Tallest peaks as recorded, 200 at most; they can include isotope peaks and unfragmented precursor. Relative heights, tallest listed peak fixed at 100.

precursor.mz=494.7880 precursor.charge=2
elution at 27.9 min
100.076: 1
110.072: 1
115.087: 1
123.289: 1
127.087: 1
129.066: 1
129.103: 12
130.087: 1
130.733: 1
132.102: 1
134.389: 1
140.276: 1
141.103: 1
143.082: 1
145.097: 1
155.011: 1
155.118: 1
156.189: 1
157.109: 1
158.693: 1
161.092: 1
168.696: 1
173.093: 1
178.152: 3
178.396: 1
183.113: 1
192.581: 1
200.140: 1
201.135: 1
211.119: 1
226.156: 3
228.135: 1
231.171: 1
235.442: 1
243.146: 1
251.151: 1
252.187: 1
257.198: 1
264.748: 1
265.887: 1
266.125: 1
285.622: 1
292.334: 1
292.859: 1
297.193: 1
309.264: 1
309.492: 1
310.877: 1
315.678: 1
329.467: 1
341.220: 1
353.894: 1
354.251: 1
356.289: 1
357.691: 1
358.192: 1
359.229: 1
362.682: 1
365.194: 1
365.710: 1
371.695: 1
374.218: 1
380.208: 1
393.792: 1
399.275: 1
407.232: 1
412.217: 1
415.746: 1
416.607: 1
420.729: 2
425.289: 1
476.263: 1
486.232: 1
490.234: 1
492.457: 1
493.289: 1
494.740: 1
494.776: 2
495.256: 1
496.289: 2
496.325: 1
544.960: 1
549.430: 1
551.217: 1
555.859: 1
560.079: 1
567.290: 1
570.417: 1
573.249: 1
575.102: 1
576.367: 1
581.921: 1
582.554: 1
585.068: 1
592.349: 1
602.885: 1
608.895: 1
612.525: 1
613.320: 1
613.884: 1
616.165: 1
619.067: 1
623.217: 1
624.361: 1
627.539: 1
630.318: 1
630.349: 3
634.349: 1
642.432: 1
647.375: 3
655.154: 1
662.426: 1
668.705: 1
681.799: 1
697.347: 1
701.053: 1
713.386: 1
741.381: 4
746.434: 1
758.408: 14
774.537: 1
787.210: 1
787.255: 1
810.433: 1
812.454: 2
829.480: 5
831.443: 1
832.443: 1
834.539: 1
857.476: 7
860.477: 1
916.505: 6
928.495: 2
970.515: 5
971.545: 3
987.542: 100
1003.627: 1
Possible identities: {"KNHLHQVL": "90%"}
Mods: none
Chemical formula: C44H73N15O11
Precursor mass error: +0.0 ppm
Intensity explained: 18%
Bonds covered: 6 of 7
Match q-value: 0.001
Source protein: Dynein regulatory complex protein 10 (IQCD, Q96DY2)
Protein positions: 255-262
Taxon: Homo sapiens
Measured neutral mass: 987.561 Da
Annotated peaks: immonium H = 110.07, y1 = 132.10, y2 = 231.17, b2 = 243.15, b5^2 = 315.68, y3-H2O = 341.22, y3 = 359.23, b3 = 380.21, b7-NH3^2 = 420.73, b4-NH3 = 476.26, y5-NH3 = 592.35, b5-NH3 = 613.32, b5 = 630.35, b6-NH3 = 741.38, y6 = 746.43, b6 = 758.41, a7 = 829.48, b7 = 857.48, y7 = 860.48

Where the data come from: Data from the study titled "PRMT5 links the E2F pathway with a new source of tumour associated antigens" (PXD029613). The sample analysed here came from Homo sapiens. The sample: strain: HCT116; material: colon cancer cells. The samples were not digested with a protease. The mass spectrometer used for acquisition was Orbitrap Fusion Lumos.